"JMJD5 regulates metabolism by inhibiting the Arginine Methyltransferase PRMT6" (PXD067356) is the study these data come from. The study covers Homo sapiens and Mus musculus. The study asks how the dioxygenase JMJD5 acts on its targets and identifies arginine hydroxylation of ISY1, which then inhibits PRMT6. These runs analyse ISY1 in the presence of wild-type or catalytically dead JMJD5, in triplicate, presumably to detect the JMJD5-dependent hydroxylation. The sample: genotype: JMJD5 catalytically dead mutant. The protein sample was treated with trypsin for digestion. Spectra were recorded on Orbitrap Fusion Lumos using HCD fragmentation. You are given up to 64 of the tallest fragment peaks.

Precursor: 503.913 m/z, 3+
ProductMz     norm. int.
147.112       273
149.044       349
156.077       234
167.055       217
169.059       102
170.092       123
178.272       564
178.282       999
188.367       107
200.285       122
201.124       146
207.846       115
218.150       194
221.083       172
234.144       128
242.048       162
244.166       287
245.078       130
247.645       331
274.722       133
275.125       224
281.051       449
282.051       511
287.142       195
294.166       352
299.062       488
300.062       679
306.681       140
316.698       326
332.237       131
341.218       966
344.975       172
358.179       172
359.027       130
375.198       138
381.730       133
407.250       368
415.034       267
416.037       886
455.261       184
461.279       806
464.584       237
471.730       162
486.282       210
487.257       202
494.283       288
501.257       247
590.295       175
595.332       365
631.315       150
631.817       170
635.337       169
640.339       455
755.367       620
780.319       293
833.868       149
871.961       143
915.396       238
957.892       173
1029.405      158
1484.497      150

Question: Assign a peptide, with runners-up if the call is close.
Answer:
#1 RHLSTC[Carbamidomethyl]DGQNPPK 0.99

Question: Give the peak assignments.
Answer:
y1: 147.11
y2: 244.17
b4^2: 247.65
b2: 294.17
y3: 341.22
b3: 407.25
y4: 455.26
b4: 494.28
b5: 595.33
y6: 640.34
b6: 755.37
y8: 915.40

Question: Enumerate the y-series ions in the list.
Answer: y1, y2, y3, y4, y6 and y8.

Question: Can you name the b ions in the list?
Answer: b2, b3, b4, b5 and b6.

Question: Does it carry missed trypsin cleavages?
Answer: Missed cleavage count: 1; located after R1.